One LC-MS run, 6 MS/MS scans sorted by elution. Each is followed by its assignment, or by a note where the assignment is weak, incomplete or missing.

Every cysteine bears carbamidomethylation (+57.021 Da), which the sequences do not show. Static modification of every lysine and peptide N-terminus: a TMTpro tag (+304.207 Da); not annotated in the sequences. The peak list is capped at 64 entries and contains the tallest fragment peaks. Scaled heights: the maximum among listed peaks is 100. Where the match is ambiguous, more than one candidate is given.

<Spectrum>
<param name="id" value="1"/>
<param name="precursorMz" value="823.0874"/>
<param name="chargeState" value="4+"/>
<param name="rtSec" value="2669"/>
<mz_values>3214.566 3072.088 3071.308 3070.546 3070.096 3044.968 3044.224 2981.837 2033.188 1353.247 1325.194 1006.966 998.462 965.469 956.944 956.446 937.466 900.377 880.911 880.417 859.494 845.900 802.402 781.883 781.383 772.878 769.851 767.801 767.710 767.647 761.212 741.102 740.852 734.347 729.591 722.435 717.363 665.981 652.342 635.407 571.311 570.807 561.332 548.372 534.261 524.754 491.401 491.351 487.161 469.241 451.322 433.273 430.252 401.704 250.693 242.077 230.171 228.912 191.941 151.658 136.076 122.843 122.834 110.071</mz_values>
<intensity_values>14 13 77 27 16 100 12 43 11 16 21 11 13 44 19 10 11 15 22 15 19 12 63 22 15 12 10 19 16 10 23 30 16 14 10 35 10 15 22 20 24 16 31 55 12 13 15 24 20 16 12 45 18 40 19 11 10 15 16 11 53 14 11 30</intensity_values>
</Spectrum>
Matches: {"QQGS(ph)DYTS(ph)TS(ph)EEEYGSHHSSPK": "about even", "QQGS(ph)DYT(ph)STS(ph)EEEYGSHHSSPK": "less likely", "QQGS(ph)DYTST(ph)S(ph)EEEYGSHHSSPK": "less likely", "QQGS(ph)DYT(ph)S(ph)TSEEEYGSHHSSPK": "less likely"}
The peaks do not settle the modification site.
Assigned peaks, taking the likeliest candidate:
b5-H3PO4: 802.402
y2: 548.372
immonium Y: 136.076
b1: 433.273
b6-H3PO4: 965.469
y4: 722.435
b2: 561.332
immonium H: 110.071
y9++: 652.342
y13-H3PO4++ isotope: 880.911
y11++ isotope: 781.883
y3: 635.407
y5: 859.494
y5++: 430.252
y8++: 570.807
b5: 900.377
y11++: 781.383
y13-H3PO4++: 880.417
y11-NH3++: 772.878
y1: 451.322
y12++: 845.900

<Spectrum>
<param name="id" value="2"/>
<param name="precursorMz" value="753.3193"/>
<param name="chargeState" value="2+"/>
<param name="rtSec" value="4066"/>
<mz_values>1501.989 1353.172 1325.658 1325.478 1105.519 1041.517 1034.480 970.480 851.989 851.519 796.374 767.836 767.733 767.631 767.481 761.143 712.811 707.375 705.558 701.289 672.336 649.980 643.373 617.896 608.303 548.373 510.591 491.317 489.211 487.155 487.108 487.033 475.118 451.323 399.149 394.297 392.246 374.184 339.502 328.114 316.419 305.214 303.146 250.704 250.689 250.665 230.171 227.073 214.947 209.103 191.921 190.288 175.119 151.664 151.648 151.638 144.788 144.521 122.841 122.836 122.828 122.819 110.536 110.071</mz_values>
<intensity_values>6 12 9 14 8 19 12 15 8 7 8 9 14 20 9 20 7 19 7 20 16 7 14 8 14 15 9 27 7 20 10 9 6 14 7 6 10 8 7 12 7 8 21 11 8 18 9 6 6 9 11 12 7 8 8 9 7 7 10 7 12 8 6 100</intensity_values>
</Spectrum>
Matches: {"SM(ox)S(ph)VPDDAHF": "almost certain"}
Calculated mass: 1504.6230 Da
Assigned peaks:
immonium H: 110.071
y2: 303.146
y6: 701.289
b4-H3PO4: 707.375
b3-H3PO4: 608.303
int. PDD: 328.114
b7-H3PO4: 1034.480
b1: 392.246
y3: 374.184
tag ion: 305.214
b8-H3PO4: 1105.519
int. PDDA: 399.149
y4: 489.211

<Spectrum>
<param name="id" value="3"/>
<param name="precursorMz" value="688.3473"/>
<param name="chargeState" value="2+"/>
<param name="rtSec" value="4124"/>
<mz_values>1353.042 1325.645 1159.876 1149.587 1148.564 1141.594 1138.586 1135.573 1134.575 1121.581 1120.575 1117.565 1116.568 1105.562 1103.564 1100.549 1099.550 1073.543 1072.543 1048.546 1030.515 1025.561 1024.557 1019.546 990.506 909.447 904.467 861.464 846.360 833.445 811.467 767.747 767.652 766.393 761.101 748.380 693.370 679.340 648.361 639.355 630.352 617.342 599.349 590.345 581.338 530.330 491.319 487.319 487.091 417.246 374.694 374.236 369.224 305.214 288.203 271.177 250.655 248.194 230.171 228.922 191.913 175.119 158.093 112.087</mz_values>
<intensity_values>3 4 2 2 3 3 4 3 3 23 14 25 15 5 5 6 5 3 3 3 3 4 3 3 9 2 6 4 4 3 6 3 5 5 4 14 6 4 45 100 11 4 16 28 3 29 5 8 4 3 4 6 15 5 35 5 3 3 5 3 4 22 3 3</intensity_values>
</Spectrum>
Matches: {"S(ph)ATSDLELR": "almost certain"}
Calculated mass: 1374.6717 Da
Assigned peaks:
precursor-H3PO4++: 639.355
y2: 288.203
y4: 530.330
y1: 175.119
b5-H3PO4: 748.380
b7-H3PO4: 990.506
y8: 904.467
y2-NH3: 271.177
tag ion: 305.214
b6-H3PO4: 861.464
precursor-H2O++: 679.340
b5: 846.360
y1-NH3: 158.093
y3: 417.246
immonium R-NH3: 112.087

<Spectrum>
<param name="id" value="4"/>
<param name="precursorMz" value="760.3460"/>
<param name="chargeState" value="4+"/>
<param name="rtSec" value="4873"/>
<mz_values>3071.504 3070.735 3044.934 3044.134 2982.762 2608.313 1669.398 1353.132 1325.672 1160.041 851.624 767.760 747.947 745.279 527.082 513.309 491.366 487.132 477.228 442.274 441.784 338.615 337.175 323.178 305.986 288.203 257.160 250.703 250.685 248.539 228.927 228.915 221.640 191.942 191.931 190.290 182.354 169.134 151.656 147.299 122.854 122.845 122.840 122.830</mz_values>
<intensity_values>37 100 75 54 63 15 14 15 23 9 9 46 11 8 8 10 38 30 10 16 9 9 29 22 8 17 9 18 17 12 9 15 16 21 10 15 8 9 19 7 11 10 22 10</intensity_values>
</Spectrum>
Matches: not identified

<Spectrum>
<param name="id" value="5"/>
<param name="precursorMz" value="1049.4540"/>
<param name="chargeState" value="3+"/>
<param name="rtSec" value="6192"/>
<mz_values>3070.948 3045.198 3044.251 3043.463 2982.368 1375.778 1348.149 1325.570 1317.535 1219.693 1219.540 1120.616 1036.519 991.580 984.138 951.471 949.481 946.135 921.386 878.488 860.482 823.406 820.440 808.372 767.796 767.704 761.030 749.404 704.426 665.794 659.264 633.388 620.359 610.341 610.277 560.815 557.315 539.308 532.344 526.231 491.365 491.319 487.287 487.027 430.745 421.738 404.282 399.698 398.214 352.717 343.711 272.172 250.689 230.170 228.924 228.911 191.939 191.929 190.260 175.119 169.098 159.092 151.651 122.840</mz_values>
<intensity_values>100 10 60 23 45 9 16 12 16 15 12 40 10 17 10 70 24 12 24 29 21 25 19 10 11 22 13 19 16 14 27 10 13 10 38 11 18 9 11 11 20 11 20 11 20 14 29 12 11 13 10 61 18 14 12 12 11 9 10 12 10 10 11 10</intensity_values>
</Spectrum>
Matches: {"VQTASSIEVGVEEPAS(ph)S(ph)DS(ph)GDERPR": "highly likely"}
Calculated mass: 3145.3216 Da
Assigned peaks:
y2: 272.172
b8: 1120.616
b1: 404.282
b6: 878.488
b6-H2O: 860.482
y4: 557.315
b7: 991.580
b4: 704.426
b9: 1219.693
y7-H3PO4++: 399.698
y1: 175.119
b2: 532.344
b3: 633.388
y4-H2O: 539.308
b11: 1375.778

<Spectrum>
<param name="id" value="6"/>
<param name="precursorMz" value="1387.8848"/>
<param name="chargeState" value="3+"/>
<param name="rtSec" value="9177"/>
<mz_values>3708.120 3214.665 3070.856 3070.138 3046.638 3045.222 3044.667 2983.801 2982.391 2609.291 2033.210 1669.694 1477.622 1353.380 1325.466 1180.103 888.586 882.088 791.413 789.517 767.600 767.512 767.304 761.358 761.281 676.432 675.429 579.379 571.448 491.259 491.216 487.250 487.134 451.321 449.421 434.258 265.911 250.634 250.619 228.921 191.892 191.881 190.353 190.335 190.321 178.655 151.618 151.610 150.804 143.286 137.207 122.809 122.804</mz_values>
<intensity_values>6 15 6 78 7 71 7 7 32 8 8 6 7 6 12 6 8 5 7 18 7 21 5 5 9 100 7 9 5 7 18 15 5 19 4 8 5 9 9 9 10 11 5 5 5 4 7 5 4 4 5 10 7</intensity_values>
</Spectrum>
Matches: {"EVEEDS(ph)EDEEMS(ph)EDEDDS(ph)SGEEEVVIPQK": "less likely", "EVEEDS(ph)EDEEMS(ph)EDEDDSS(ph)GEEEVVIPQK": "less likely", "EVEEDS(ph)EDEEMSEDEDDS(ph)S(ph)GEEEVVIPQK": "less likely"}
The peaks do not settle the modification site.
Assigned peaks, taking the likeliest candidate:
y3: 676.432
y1: 451.321
y4: 789.517
y2: 579.379
b1: 434.258
y5: 888.586
b10-H3PO4: 1477.622
b4: 791.413

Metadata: Origin (species): Mus musculus. Conditions of this sample: material: whole brain; time: postnatal day 21; extract: phosphopeptide immunoaffinity enrichment. The enzyme used for digestion was trypsin. Spectra from Orbitrap Fusion, fragmentation method HCD.